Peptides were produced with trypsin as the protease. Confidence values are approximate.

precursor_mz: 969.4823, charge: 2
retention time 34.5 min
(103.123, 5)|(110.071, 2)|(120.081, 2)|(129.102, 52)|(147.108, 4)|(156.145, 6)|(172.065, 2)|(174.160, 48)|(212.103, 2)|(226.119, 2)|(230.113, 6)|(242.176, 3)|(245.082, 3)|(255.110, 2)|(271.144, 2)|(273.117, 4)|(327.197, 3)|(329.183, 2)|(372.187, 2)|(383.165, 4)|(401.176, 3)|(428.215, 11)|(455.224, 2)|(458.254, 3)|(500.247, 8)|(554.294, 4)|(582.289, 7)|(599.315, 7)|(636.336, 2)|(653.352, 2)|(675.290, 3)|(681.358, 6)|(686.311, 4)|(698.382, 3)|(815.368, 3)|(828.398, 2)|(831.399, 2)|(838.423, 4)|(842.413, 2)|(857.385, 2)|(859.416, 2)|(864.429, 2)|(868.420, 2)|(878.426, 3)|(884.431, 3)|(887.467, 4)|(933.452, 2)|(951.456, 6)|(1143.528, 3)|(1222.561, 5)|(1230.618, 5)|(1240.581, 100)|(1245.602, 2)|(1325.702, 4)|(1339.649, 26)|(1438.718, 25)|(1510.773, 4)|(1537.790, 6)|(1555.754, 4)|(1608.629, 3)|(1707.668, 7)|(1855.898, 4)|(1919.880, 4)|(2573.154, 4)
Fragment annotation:
PN internal	212.10
TQ internal	230.11
b3-H2O	255.11
b3	273.12
TQV internal	329.18
b4-H2O	383.17
b4	401.18
b5	500.25
b6-NH3	582.29
b6	599.32
b7-NH3	681.36
y6	686.31
b7	698.38
y10	1143.53
y11-H2O	1222.56
y11	1240.58
y12	1339.65
y13	1438.72
y14	1537.79
Rank 1: GNTQVVVPNLTESYSSSR, fairly high
Monoisotopic mass: 1936.9490 Da | Precursor error: +0.5 ppm | Explained intensity: 48% | Backbone bonds with an ion: 7 of 17 | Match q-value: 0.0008 | Residues whose order the peaks leave open: G1-T3, N9-E12, S13-R18